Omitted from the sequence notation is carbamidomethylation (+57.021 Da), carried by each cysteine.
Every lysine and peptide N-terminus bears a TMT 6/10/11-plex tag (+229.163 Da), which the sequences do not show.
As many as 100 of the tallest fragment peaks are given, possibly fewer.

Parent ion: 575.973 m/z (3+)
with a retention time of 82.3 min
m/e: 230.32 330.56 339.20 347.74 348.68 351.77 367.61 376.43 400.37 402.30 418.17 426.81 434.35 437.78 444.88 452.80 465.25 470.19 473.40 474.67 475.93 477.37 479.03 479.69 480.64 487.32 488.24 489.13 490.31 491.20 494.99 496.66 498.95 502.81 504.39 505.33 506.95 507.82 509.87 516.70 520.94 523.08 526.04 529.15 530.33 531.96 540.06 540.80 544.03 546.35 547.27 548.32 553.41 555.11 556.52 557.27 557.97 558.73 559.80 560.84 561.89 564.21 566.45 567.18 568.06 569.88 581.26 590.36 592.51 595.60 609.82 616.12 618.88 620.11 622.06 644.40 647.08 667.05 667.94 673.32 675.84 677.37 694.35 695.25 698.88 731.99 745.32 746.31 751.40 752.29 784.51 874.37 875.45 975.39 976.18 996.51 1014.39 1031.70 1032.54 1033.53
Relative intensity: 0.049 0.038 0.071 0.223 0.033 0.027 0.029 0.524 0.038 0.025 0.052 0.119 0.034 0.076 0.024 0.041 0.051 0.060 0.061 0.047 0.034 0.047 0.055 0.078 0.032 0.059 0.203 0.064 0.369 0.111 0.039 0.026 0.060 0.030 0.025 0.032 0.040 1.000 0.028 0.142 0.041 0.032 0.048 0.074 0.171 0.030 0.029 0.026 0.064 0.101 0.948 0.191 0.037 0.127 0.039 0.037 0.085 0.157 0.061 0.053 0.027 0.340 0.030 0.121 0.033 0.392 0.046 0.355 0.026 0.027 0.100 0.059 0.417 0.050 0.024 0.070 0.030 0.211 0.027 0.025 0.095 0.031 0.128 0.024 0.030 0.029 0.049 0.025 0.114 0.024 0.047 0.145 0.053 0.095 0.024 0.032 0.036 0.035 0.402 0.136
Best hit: GLSEEETGFGNK (very high)
Elemental formula: C69[13C]8H122N16[15N]2O26
Theoretical neutral mass: 1724.8987 Da
Bond coverage: 8 of 11
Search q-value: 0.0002
Protein's organism: Paratrimastix pyriformis
Measured neutral mass: 1724.897 Da
Stretches of unproven order: G1-S3
Ions assigned:
y2 490.31
y3 547.27
y4 694.35
y4++ 347.74
y5 751.40
y6++ 426.81
b3 487.32
b5 745.32
b6 874.37
b7 975.39
b7++ 488.24
b8 1032.54
b8++ 516.70
b9++ 590.36
b10++ 618.88
b11++ 675.84
y3-NH3 530.33
b8-H2O++ 507.82
b10-H2O++ 609.82
b11-H2O++ 667.05
y1 or y5++ 376.43
p-H2O+++ 569.88
y3 isotope 548.32
y4 isotope 695.25
b5 isotope 746.31
y5 isotope 752.29
b6 isotope 875.45
b8 isotope 1033.53

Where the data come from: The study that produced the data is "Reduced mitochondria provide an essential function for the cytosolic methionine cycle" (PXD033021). The sample under study is from Paratrimastix pyriformis. The sample: material: cells; tmt channels: differential centrifugation subcellular fractions (LOPIT). Digestion was done with trypsin. Instrument: Orbitrap Fusion, CID. Fragment masses are of low resolution, good to about 0.5 m/z.